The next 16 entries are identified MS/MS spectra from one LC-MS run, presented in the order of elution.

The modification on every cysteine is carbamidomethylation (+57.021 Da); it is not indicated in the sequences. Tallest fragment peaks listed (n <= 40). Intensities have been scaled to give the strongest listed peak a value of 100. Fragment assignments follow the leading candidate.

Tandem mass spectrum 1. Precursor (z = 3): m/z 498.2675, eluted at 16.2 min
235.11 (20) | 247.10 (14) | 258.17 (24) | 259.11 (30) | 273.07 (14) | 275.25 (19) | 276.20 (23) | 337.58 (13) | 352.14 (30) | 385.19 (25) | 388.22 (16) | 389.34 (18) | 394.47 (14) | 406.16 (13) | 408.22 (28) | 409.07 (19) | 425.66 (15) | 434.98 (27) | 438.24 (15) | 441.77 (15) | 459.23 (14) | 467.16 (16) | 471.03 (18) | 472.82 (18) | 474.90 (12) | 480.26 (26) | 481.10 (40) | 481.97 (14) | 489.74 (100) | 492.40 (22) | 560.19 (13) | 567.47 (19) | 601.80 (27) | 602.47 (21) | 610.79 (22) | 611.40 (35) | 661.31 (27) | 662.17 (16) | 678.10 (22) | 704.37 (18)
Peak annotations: y2 +KK = 275.25, y5 +ATL = 560.19, y6 +T = 661.31, y12^2+ = 610.79, b3 +SGQ = 273.07, b10^2+ = 467.16, y2-17 = 258.17, b4-18 = 352.14, y3 or b8^2+ = 388.22, p-18^3+ = 492.40
Top candidate: SGQPHGNPGTATLKK (prob. 0.99)

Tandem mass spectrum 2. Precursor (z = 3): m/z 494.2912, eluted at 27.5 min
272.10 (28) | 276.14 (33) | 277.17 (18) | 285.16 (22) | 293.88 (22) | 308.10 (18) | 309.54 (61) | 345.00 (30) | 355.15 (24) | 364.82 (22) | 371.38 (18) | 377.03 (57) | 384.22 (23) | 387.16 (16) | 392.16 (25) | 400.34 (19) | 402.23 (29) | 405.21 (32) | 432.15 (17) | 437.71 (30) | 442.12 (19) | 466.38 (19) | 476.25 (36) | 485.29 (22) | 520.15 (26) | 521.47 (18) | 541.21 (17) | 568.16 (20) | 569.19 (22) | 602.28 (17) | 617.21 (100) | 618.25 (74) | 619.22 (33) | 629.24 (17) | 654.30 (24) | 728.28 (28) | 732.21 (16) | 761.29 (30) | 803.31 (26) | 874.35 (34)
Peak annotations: y3 +SHK = 371.38, y5 +AV = 541.21, y6 +L = 654.30, y7^2+ +V = 377.03, b4 = 384.22, b7 +SAS = 629.24, b8 +V = 728.28, b8^2+ = 364.82, b9-18^2+ = 405.21
Top candidate: RAVGSASVVLAVSHK (prob. 0.95)

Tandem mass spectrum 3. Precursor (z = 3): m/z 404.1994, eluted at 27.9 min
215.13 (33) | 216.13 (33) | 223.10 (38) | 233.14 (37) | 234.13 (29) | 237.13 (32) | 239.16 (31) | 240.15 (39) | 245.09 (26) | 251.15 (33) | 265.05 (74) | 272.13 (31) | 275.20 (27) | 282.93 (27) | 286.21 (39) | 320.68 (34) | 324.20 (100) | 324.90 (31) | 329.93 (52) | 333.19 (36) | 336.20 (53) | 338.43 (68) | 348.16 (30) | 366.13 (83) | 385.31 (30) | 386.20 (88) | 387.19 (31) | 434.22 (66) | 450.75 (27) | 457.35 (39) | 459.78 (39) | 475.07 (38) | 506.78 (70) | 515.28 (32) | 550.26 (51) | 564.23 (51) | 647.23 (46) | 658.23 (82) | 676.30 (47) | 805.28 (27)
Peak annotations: y3 +GTR = 333.19, y4 +T = 434.22, y5^2+ +H = 286.21, y6 +S = 658.23, y6^2+ = 329.93, y7 +F = 805.28, y8^2+ +L = 459.78, b5^2+ = 320.68, y8-18^2+ = 450.75, b2-18 = 275.20, a2 = 265.05
Top candidate: YELFSHTGTR (prob. 0.99)

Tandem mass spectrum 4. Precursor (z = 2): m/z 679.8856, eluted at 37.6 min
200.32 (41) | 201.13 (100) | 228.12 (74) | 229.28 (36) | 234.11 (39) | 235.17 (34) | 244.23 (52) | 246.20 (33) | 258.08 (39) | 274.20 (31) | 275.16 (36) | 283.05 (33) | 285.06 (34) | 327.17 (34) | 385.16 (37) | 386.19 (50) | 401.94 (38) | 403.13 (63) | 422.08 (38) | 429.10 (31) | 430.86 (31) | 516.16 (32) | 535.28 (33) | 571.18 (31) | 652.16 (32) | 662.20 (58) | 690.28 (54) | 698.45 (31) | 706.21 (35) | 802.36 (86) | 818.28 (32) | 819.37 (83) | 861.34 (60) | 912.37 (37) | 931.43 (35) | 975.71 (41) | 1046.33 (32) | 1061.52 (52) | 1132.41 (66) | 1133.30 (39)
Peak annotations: y3 +AGK = 275.16, y4 +Q = 403.13, y5 +I = 516.16, y9^2+ = 430.86, b4 = 386.19, y4-18 = 385.16
Top candidate: GQISLGSTVIQAGK (prob. 0.90)

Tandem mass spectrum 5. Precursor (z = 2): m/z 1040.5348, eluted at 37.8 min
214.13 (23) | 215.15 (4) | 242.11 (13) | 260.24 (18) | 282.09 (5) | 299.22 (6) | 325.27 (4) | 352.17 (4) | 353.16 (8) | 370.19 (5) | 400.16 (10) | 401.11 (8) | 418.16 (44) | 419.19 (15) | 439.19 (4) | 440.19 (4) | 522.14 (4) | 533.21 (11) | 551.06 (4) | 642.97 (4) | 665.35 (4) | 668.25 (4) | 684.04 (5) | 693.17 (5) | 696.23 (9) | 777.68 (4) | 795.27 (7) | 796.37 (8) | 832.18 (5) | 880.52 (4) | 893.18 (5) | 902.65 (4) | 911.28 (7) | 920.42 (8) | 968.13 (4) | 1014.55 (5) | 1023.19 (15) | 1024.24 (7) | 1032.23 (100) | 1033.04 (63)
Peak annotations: y2 +LK = 260.24, y4 +GT = 418.16, y5 +D = 533.21, y6 +Y = 696.23, y7 +V = 795.27, y17^2+ = 920.42, b2 +QL = 242.11, b3 +G = 299.22, b4 +A = 370.19, y4-18 = 400.16, b3-17 = 282.09, b4-18 = 352.17, b4-17 = 353.16, b5-18 = 439.19, b7-17 = 668.25, a2 = 214.13, y4 13C = 419.19
Top candidate: QLGASEVISREDVYDGTLK (prob. 0.90)

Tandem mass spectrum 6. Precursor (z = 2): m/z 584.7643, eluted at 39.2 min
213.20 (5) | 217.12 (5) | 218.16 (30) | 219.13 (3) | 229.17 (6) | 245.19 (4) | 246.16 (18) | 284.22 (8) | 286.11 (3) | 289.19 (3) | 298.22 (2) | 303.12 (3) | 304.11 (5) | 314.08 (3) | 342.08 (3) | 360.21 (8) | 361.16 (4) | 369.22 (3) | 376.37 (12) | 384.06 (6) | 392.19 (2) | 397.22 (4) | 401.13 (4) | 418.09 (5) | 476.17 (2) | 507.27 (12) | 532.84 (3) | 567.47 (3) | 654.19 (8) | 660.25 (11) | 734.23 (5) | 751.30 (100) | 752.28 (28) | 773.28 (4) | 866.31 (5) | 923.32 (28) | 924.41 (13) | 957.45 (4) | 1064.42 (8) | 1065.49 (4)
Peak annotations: y2 +NR = 289.19, y3 +A = 360.21, y4 +F = 507.27, y5 +F = 654.19, y6 +P = 751.30, y6^2+ = 376.37, y7 +D = 866.31, y8 +G = 923.32, b2 +NM = 246.16, b3 +G = 303.12, b4 +D = 418.09, y3-18 = 342.08, y6-17 = 734.23, b2-17 = 229.17, b3-17 = 286.11, b4-17 = 401.13, a2 = 218.16, y6 13C = 752.28, y8 13C = 924.41
Top candidate: NMGDPFFANR (prob. 0.99)

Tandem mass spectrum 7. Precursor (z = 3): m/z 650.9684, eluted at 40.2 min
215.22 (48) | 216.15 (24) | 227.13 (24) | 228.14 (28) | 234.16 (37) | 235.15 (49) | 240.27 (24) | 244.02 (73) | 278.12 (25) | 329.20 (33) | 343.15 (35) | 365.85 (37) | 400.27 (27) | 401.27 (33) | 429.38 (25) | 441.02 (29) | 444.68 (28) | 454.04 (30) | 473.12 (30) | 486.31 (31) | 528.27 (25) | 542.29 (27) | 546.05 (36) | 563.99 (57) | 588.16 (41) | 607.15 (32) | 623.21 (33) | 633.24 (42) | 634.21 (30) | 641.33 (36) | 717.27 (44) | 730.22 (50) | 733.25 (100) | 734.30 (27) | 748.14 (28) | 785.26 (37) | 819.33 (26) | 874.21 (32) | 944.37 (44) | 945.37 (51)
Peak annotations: y2 +MK = 278.12, y3 +Y = 441.02, y4 +F = 588.16, y5 +E = 717.27, y7 +NI = 944.37, b2 +HP = 235.15, b5 +DVD = 563.99, b7 +PS = 748.14, b8 +A = 819.33, b9^2+ +S = 454.04, b9-18^2+ = 444.68
Top candidate: HPDVDPSASTNIEFYMK (prob. 0.99)

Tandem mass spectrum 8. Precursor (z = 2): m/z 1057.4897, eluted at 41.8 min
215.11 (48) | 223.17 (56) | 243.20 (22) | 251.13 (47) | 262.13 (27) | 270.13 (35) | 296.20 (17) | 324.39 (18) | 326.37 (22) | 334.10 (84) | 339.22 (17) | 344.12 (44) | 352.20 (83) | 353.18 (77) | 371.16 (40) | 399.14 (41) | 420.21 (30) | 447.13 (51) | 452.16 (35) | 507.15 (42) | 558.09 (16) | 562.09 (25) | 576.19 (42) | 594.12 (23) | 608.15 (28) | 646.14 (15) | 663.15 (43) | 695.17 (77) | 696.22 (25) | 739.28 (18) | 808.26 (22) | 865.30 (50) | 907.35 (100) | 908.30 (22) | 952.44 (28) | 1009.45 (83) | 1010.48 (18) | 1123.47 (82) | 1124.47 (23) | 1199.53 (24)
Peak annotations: y2 +SR = 262.13, y4 +GT = 420.21, y5 +S = 507.15, y6 +T = 608.15, y7 +S = 695.17, y8 +I = 808.26, y9 +G = 865.30, y10 +S = 952.44, y11 +G = 1009.45, y12 +N = 1123.47, y12^2+ = 562.09, b2 +SY = 251.13, b3 +T = 352.20, b5 +LE = 594.12, b3-18 = 334.10, b4-18 = 447.13, b5-18 = 576.19, b6-18 = 739.28, a2 = 223.17, y7 13C = 696.22, y11 13C = 1010.48, y12 13C = 1124.47
Top candidate: SYTLEYSFNGSGISTSGTSR (prob. 0.99)

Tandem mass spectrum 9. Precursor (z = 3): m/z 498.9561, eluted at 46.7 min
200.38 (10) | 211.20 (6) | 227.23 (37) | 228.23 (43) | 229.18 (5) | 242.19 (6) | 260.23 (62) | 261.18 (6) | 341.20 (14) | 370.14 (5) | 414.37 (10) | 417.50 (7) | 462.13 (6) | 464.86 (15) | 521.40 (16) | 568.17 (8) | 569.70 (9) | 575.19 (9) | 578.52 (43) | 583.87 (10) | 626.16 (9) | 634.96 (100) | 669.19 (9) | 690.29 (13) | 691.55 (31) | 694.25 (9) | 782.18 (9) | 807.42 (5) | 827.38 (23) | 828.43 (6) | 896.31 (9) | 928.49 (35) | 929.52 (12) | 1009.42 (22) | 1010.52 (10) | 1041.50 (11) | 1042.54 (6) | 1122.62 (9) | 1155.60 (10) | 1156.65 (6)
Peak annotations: y2 +LK = 260.23, y4 +SD = 462.13, y5 +L = 575.19, y6 +D = 690.29, y7 +H = 827.38, y7^2+ = 414.37, y8 +T = 928.49, y8^2+ = 464.86, y9 +I = 1041.50, y9^2+ = 521.40, y10 +N = 1155.60, y10^2+ = 578.52, y11^2+ +I = 634.96, y12^2+ +I = 691.55, b2 +II = 227.23, y2-18 = 242.19, y7 13C = 828.43, y8 13C = 929.52, y9 13C = 1042.54, y10 13C = 1156.65
Top candidate: IIINITHDLSDLK (prob. 0.99)

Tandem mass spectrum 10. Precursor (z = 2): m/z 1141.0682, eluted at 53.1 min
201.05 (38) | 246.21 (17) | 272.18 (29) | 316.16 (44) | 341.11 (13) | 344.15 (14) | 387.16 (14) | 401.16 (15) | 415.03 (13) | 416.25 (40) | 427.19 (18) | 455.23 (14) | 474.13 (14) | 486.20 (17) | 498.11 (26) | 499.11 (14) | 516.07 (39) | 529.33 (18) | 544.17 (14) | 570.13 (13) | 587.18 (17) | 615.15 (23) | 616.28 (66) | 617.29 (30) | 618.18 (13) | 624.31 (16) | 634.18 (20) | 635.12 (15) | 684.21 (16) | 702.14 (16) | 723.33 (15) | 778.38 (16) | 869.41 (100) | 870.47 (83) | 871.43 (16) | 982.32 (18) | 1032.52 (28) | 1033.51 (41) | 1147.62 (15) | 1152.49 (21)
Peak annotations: y2 +VK = 246.21, y4 +GL = 416.25, y5 +L = 529.33, y6 +S = 616.28, y9 +PGV = 869.41, y10 +Y = 1032.52, y11 +D = 1147.62, b2 +AE = 201.05, b3 +A = 272.18, b4 +E = 401.16, b5 +D = 516.07, b6 +V = 615.15, b7 +Y = 778.38, y3-18 = 341.11, b5-18 = 498.11, a6 = 587.18, y6 13C = 617.29
Top candidate: AEAEDVYELNDYPGVSLGLVK (prob. 0.99)

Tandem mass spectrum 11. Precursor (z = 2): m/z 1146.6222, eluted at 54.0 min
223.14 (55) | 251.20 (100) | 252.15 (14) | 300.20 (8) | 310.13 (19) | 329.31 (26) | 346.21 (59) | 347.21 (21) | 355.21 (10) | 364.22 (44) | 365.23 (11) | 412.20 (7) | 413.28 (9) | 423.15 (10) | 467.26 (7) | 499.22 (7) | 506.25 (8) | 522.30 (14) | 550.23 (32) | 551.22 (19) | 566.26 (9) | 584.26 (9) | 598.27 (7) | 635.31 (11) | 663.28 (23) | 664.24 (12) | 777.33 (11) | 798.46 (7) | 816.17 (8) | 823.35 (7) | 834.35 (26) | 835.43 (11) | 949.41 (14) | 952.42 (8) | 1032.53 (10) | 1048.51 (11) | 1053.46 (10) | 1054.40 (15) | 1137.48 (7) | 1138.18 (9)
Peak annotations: y3 +PGR = 329.31, y5 +GI = 499.22, y6 +V = 598.27, y8 +TV = 798.46, y10 +FS = 1032.53, b7 = 584.26, b9 +LH = 834.35, b10 +D = 949.41, b11 +V = 1048.51, y13-18^2+ = 663.28, b6-18 = 467.26, b7-18 = 566.26, p-18^2+ = 1137.48, b9 13C = 835.43
Top candidate: IGAGSVVLHDVPDFSTVVGIPGR (prob. 0.90)

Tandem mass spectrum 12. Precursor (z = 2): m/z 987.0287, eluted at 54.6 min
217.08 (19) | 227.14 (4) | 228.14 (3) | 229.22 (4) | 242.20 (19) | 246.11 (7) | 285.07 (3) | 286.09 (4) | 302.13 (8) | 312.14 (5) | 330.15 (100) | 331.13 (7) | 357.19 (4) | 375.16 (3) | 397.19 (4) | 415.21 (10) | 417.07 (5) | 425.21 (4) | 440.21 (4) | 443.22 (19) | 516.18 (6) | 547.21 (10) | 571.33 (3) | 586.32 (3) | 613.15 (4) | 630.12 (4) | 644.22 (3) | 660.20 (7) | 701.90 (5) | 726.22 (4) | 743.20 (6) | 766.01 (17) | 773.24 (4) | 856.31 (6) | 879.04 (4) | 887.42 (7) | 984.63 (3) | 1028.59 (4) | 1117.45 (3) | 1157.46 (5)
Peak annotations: y2 +VK = 246.11, y3 +E = 375.16, y5 +GD = 547.21, y6 +L = 660.20, y7 +L = 773.24, y8 +N = 887.42, y10 +MV = 1117.45, y13^2+ +PGM = 701.90, y14^2+ +K = 766.01, y16^2+ +LL = 879.04, b2 +TD = 217.08, b3 +L = 330.15, b4 +L = 443.22, b5 +K = 571.33, b8 +PGM = 856.31, y3-18 = 357.19, b3-18 = 312.14, b4-18 = 425.21, a3 = 302.13, a4 = 415.21
Top candidate: TDLLKPGMMVNLLGDEVK (prob. 0.99)

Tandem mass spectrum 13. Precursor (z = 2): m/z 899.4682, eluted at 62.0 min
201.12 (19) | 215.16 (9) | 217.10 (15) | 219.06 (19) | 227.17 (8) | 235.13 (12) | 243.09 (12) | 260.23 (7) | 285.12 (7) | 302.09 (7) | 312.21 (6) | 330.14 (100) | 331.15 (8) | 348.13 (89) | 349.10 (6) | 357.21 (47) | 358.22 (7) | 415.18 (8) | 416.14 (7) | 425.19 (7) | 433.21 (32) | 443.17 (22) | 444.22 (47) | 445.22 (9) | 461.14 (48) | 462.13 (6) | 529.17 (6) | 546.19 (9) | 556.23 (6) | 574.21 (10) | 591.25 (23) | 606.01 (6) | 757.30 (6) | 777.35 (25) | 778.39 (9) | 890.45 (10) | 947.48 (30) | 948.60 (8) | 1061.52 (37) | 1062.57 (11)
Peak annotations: y2 +LK = 260.23, y3 +P = 357.21, y4 +S = 444.22, y5 +F = 591.25, y6 +W = 777.35, y8 +GL = 947.48, y9 +N = 1061.52, b2 +MS = 219.06, b3 +E = 348.13, b4 +I = 461.14, b5 +I = 574.21, y2-17 = 243.09, b2-18 = 201.12, b3-18 = 330.14, b4-18 = 443.17, b5-18 = 556.23, a4 = 433.21, a5 = 546.19, y3 13C = 358.22, y4 13C = 445.22, b4 13C = 462.13, y6 13C = 778.39, y8 13C = 948.60, y9 13C = 1062.57
Top candidate: MSEIIYNGLWFSPLK (prob. 0.99)

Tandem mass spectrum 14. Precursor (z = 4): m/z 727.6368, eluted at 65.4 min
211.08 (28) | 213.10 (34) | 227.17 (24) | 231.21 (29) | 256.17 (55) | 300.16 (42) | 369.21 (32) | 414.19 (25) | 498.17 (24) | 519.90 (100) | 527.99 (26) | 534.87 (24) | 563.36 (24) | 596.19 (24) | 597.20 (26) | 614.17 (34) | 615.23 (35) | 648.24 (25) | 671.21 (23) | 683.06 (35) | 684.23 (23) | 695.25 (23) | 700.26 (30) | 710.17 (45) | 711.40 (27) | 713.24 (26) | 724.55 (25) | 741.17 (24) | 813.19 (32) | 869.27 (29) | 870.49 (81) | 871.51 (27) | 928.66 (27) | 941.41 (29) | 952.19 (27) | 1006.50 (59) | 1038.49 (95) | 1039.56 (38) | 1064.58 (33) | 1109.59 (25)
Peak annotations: y7 = 870.49, y8 +A = 941.41, y9 +P = 1038.49, y9^2+ = 519.90, y10 +A = 1109.59, b2 +VI = 213.10, b7 = 614.17, b8 +V = 713.24, b7-18 = 596.19, b8-18 = 695.25, b15-18^2+ = 724.55, a3 = 300.16, y7 13C = 871.51, y9 13C = 1039.56
Top candidate: VIDAGASVINLPDTVGYLAPAEYGNIFK (prob. 0.90)

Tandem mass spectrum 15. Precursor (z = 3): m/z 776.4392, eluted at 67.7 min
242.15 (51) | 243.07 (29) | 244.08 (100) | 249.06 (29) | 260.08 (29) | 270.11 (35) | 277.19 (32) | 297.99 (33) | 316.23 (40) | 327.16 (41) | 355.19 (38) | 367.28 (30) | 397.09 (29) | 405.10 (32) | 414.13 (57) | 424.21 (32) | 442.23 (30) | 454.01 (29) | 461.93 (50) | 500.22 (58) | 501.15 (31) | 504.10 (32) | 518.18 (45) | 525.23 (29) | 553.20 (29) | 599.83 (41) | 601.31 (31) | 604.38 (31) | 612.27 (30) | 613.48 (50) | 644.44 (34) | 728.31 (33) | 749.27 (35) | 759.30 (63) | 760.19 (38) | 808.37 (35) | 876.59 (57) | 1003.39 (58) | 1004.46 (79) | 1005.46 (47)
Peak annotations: y2 +PK = 244.08, y5 +NAA = 500.22, y7 +EV = 728.31, y10 +GAF = 1003.39, b3 +IAG = 242.15, b4 +L = 355.19, b5 +S = 442.23, b7 +LG = 612.27, b13^2+ = 613.48, b5-18 = 424.21
Top candidate: IAGLSLGLTIAQSVGAFEVNAAPK (prob. 0.90)

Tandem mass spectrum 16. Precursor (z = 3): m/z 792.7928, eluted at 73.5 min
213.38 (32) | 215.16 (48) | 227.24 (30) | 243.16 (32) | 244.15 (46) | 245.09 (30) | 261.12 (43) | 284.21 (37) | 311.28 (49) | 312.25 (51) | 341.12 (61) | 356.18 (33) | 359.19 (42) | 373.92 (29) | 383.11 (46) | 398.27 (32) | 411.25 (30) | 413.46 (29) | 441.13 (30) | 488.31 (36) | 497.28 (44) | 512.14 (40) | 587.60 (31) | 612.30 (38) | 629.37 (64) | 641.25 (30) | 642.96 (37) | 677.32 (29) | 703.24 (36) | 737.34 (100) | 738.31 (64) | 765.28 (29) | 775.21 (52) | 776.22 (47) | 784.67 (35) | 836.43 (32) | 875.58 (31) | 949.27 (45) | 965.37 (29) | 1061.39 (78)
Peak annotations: y7 = 737.34, y8 +V = 836.43, y9 +L = 949.27, b2 +II = 227.24, b3 +N = 341.12, b6 +IAS = 612.30, b12^2+ = 629.37
Top candidate: IINIASLLSFQGGILVPAYTASK (prob. 0.90)

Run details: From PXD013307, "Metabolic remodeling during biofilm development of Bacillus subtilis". Sample: Bacillus subtilis subsp. subtilis NCIB 3610 = ATCC 6051 = DSM 10. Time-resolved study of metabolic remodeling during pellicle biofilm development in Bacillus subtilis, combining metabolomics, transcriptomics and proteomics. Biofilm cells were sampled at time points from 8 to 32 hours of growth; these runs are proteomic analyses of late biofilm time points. The sample: strain: NCIB 3610; material: pellicle biofilm cells; time: 32 h. The digesting enzyme was trypsin. Fragmentation used: HCD. Fragment tolerance: 0.5 m/z.